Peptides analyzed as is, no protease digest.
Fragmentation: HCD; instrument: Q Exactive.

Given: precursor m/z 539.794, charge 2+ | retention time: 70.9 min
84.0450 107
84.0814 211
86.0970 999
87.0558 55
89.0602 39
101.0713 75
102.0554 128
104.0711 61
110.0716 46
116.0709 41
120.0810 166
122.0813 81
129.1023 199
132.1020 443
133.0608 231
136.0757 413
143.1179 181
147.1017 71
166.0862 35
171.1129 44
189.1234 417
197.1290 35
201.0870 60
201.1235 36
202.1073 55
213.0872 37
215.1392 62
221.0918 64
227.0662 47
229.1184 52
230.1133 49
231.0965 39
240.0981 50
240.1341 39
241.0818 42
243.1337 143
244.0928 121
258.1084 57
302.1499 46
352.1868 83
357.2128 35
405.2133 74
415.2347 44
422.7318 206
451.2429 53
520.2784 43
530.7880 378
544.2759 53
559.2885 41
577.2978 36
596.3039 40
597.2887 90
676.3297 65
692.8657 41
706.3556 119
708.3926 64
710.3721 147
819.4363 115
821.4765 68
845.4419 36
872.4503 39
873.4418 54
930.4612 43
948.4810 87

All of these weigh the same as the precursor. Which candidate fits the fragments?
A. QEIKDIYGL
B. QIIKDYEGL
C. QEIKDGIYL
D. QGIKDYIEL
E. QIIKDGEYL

Option: A; peptide: QEIKDIYGL. Ion matches (b and y): 6 for A, 2 for B, 4 for C, 1 for D and 1 for E.

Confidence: 0.99
Fragment annotation: 132.1020 -> y1, 189.1234 -> y2, 352.1868 -> y3, 708.3926 -> y6, 821.4765 -> y7, 258.1084 -> b2, 171.1129 -> y2-H2O, 240.0981 -> b2-H2O, 241.0818 -> b2-NH3, 596.3039 -> b5-H2O, 597.2887 -> b5-NH3, 710.3721 -> b6-NH3, 872.4503 -> b7-H2O, 873.4418 -> b7-NH3, 930.4612 -> b8-NH3, 101.0713 -> a1, 230.1133 -> a2, 530.7880 -> parent-H2O(2+), 201.1235 -> int. DI-CO, 215.1392 -> int. EI-CO, 221.0918 -> int. YG, 229.1184 -> int. DI, 243.1337 -> int. EI, 357.2128 -> int. IKD, 520.2784 -> int. KDIY, 84.0450 -> E-H2O immonium, 84.0814 -> K-NH3 immonium, 86.0970 -> L/I immonium, 102.0554 -> E immonium, 136.0757 -> Y immonium
Probably mixed in: KEFPGFLEN (2+, m/z 540.77): 133.0608 -> y1, 405.2133 -> b3, 559.2885 -> b5, 676.3297 -> y6, 706.3556 -> b6, 819.4363 -> b7, 948.4810 -> b8